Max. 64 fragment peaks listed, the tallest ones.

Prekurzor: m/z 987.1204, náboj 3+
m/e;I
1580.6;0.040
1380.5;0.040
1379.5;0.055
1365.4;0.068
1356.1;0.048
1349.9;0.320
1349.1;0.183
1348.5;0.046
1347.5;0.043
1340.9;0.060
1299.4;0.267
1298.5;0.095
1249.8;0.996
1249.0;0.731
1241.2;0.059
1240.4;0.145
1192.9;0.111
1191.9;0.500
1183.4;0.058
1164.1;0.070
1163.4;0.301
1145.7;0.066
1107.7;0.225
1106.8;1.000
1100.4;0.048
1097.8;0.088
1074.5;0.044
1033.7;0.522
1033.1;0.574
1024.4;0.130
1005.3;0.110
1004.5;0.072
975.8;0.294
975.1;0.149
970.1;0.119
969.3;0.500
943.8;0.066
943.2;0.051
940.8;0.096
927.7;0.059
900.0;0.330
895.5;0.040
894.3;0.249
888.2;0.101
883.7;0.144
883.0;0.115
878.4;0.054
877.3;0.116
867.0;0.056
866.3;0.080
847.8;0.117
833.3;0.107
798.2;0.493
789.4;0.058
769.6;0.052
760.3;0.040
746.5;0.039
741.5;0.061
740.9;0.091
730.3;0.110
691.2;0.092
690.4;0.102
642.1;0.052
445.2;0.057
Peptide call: MMTVNGLFGAGDAVGGTPHAFSSGSFTEGR isolated at M+1, strong, 90%
Modifications: none; Molecular formula: C127H192N36O42S2; Calculated mass: 2957.3436 Da; Matched intensity: 54%; Bond coverage: 18 of 29
Fragment ions:
1074.5 y10
1145.7 y11
642.1 y12++
1379.5 y13
690.4 y13++
740.9 y14++
769.6 y15++
798.2 y16++
847.8 y17++
883.0 y18++
940.8 y19++
969.3 y20++
1033.1 y22++
1106.8 y23++
1163.4 y24++
1191.9 y25++
1298.5 y27++
1348.5 y28++
894.3 b8
1299.4 b27++
760.3 y15-H2O++
1097.8 y23-H2O++
730.3 b7-NH3
877.3 b8-NH3
1249.0 b26++ or y26++
878.4 b8-NH3 13C
895.5 b8 13C
1380.5 y13 13C

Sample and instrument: Proteins were proteolysed with trypsin. Low-resolution MS/MS; allow 0.5 m/z on fragment masses.